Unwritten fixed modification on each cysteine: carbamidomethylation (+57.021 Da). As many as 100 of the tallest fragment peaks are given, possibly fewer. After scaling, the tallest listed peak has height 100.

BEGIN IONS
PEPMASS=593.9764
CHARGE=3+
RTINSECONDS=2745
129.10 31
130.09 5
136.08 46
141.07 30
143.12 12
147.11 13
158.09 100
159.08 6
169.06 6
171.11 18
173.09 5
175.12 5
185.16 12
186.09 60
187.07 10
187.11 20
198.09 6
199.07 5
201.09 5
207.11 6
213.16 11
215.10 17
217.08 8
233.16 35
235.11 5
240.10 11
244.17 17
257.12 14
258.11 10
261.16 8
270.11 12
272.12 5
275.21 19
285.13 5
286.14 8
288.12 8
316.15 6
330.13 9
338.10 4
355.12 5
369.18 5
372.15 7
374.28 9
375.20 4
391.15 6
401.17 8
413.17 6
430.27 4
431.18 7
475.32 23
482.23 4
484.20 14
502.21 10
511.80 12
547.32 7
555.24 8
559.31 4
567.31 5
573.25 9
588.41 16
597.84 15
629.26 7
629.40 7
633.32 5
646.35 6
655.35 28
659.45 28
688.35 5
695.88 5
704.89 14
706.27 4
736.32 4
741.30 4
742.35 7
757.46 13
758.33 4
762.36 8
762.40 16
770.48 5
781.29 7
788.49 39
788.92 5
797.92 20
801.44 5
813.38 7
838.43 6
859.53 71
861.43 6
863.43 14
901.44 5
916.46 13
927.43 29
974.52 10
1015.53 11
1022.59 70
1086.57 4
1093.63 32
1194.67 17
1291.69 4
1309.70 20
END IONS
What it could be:
- NAADVDTAYAEALTVKK (very strong)
Monoisotopic mass: 1778.9050 Da
Mass error: +1.3 ppm
Matched intensity: 70%
Bond coverage: 15 of 16
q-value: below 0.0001
Protein match: Cbb3-type cytochrome c oxidase subunit CcoO (ccoO, A0AA86AN52)
Residues: 142-158
Organism: Sulfurospirillum multivorans
Precursor neutral mass: 1778.907 Da
Peak labels:
147.11	y1
275.21	y2
374.28	y3
475.32	y4
588.41	y5
659.45	y6
788.49	y7
859.53	y8
430.27	y8++
1022.59	y9
511.80	y9++
1093.63	y10
547.32	y10++
1194.67	y11
597.84	y11++
1309.70	y12
655.35	y12++
704.89	y13++
762.40	y14++
797.92	y15++
186.09	b2
257.12	b3
372.15	b4
758.33	b8
129.10	y1-H2O
130.09	y1-NH3
770.48	y7-H2O
1291.69	y12-H2O
646.35	y12-H2O++
695.88	y13-H2O++
788.92	y15-H2O++
169.06	b2-NH3
240.10	b3-NH3
355.12	b4-NH3
741.30	b8-NH3
158.09	a2
159.08	int AD-CO
173.09	int TA
187.07	int AD
187.11	int DV-CO
199.07	int DT-H2O
201.09	int AE
207.11	int AY-CO
215.10	int DV
217.08	int DT
235.11	int AY
258.11	int AAD
270.11	int DTA-H2O
272.12	int AEA
286.14	int ADV
288.12	int DTA
316.15	int VDT
330.13	int DVD
401.17	int ADVD
431.18	int DVDT
136.08	imm. Y
Another precursor seems to contribute: LVLVEGISNDK (2+), giving b2 213.16, y6 633.32, y7 762.36, y8 861.43, y9 974.52

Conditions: The study's record names Sulfurospirillum multivorans and Sulfurospirillum cavolei NBRC 109482. Sample details: material: cells; extract: crude extract, short SDS gel cleanup. Digestion: trypsin. MS2 spectra: HCD, acquired on Orbitrap Fusion.